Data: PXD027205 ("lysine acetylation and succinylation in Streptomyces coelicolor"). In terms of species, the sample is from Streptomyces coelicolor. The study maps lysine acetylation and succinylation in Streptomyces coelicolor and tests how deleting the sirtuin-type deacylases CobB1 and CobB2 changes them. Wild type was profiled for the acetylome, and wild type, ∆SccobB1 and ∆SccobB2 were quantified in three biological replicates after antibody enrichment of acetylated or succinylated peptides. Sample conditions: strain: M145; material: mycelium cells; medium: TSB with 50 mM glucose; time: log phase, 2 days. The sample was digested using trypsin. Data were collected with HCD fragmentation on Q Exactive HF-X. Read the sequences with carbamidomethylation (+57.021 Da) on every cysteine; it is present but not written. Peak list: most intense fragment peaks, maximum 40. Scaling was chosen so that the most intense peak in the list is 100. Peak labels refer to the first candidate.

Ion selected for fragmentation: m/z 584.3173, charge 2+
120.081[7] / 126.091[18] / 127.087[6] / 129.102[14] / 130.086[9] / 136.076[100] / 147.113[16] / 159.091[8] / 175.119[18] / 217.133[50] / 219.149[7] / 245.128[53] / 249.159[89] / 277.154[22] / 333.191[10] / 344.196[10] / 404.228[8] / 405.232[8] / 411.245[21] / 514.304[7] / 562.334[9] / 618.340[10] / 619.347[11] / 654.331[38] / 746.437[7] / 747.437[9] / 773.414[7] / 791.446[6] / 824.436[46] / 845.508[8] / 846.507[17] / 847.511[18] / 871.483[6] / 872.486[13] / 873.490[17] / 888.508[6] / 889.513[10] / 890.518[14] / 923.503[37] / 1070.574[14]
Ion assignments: {"y1": 175.119, "y3": 411.245, "y6": 654.331, "y7": 824.436, "y8": 923.503, "y9": 1070.574, "b2": 245.128, "b3": 344.196, "b4": 514.304, "a2": 217.133, "Imm-F": 120.081, "Imm-K(ac)-NH3": 126.091}
Shortlist:
* PFVK(+42.01)AGDVHR: very high, 99%
Formula: C53H82N16O14 | Bond coverage: 6 of 9 | Source protein: Possible binding-protein-dependent transport lipoprotein (SCO7399, Q9L178) | Protein's organism: Streptomyces coelicolor | Peptide ends: one end was not made by the enzyme | Order taken from the database: A5-D7, V8-H9